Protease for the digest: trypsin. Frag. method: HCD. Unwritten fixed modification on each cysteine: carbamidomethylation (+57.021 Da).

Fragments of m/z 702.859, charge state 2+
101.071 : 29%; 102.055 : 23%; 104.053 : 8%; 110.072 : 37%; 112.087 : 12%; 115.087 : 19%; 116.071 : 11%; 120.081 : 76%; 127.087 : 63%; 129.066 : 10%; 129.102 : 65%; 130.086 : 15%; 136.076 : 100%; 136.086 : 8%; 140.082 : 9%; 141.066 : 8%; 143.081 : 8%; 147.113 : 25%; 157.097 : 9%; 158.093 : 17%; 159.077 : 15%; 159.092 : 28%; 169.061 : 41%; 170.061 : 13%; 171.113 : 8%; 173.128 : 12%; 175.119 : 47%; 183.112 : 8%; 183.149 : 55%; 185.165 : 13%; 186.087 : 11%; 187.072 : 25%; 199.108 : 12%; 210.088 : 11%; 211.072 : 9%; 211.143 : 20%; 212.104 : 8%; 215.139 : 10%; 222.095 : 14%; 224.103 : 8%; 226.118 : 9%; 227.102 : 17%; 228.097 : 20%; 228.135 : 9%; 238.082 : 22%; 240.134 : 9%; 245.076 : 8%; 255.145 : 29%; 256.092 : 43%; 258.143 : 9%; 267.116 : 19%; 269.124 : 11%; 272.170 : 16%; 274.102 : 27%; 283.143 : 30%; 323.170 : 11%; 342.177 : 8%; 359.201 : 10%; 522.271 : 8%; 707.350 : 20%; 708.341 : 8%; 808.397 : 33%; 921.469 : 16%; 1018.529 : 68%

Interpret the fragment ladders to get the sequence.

The precursor, m/z 702.859 with charge state 2+, has neutral mass 1403.703 Da.

With water plus a proton (19.018) as the starting point, the y ladder from the C-terminus reads:
y1 175.119: +156.101 = R
y2 272.170: +97.051 = P
y3 359.201: +87.031 = S
y4 522.271: +163.070 = Y
y6 707.350: +185.079 = a mass that would fit A + N, or G + Q
y7 808.397: +101.047 = T
y8 921.469: +113.072 = L/I
y9 1018.529: +97.060 = P
Beyond the last y ion, up to the whole peptide (MH+): 386.18 = a gap, left open

b ladder, starting at 1.007 for a proton, read from the N-terminus:
b(n) 187.072: +186.065 = a mass that would fit W, or A + D, or E + G
b(n) 274.102: +87.030 = S

Between the cleavages of b 274.102 and y 1018.529, by the precursor mass: 113.09 = L/I

That gives <gap 186.065>SLPLT<gap 185.079>YSPR; these steps do not settle the rest. Read L as L or I.

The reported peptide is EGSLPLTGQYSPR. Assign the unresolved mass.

EG weighs 186.064, for the gap of 186.065.
GQ weighs 185.080, for the gap of 185.079.
Its calculated mass is 1403.704 Da, and the precursor gives 1403.703.

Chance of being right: 99%
Assignments: 101.071: immonium Q, 102.055: a1, 112.087: immonium R-NH3, 136.076: immonium Y, 158.093: y1-NH3, 159.077: a2, 169.061: b2-H2O, 175.119: y1, 187.072: b2, 240.134: int GSL-H2O, 255.145: y2-NH3, 256.092: b3-H2O, 258.143: int GSL, 272.170: y2, 274.102: b3, 342.177: y3-NH3, 359.201: y3, 522.271: y4, 707.350: y6, 808.397: y7, 921.469: y8, 1018.529: y9